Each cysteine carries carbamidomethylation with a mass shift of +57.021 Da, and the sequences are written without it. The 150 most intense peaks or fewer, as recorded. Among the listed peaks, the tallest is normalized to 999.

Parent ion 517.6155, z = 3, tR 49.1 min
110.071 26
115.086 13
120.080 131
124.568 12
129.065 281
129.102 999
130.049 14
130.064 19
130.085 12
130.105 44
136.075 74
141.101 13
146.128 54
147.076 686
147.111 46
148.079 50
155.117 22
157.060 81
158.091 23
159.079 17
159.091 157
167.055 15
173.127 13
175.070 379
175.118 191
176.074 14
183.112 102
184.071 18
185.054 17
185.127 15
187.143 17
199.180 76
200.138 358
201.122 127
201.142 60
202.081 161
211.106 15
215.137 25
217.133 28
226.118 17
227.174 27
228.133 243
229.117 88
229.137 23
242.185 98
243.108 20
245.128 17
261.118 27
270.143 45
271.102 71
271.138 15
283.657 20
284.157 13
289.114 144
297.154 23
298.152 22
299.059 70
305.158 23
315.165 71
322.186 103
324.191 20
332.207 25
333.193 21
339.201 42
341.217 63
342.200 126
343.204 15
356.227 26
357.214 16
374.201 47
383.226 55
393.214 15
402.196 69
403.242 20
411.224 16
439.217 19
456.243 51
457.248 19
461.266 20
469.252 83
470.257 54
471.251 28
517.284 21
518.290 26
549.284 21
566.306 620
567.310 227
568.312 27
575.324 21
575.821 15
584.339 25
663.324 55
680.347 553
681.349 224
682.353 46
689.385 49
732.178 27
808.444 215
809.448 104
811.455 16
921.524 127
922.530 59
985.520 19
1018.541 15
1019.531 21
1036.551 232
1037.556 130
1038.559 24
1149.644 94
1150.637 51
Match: SSNLLDLKNPFFR
Estimated confidence: near certain
PTMs: none
Elemental formula: C71H111N19O20
Theoretical neutral mass: 1549.8253 Da
Precursor mass error: -0.4 ppm
Intensity explained: 72%
Protein: Histone-arginine methyltransferase CARM1 (CARM1, Q86X55)
Location: 463-475
Taxon: Homo sapiens
Annotation:
immonium F 120.080
a2 147.076
a2 13C 148.079
b2-18 157.060
y1-17 158.091
b2 175.070
y1 175.118
b2 13C 176.074
int SN-18 184.071
int LL-28 199.180
int NL-28 200.138
int LD-28 201.122
int NL-28 13C 201.142
int SN 202.081
int PF-28 217.133
int LL 227.174
int NL 228.133
int LD 229.117
int NL 13C 229.137
int LK 242.185
int PF 245.128
a3 261.118
b3-18 271.102
y4^2+ 283.657
y4^2+ 13C 284.157
b3 289.114
int SNL-18 297.154
y2-17 305.158
int SNL 315.165
y2 322.186
int NLL 341.217
int LLD 342.200
int LLD 13C 343.204
int LKN 356.227
int DLK 357.214
a4 374.201
b4 402.196
int NLLD 456.243
int NLLD 13C 457.248
y7^2+ 461.266
y3 469.252
y3 13C 470.257
int DLKN 471.251
y4-17 549.284
y4 566.306
y4 13C 567.310
y4 13C2 568.312
y9^2+ 575.324
y9^2+ 13C 575.821
y5-17 663.324
y5 680.347
y5 13C 681.349
y5 13C2 682.353
y6 808.444
y6 13C 809.448
y7 921.524
y7 13C 922.530
b9 985.520
y8-18 1018.541
y8-17 1019.531
y8 1036.551
y8 13C 1037.556
y8 13C2 1038.559
y9 1149.644

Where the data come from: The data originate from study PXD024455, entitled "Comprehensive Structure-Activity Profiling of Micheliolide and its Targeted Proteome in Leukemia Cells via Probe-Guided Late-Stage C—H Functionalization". Species: Homo sapiens. Conditions of this sample: strain: M9-ENL1; material: cell lysate; extract: neutravidin pull-down with biotinylated micheliolide probe. Peptides were produced with trypsin as the protease. Recorded with HCD fragmentation (instrument: Q Exactive Plus).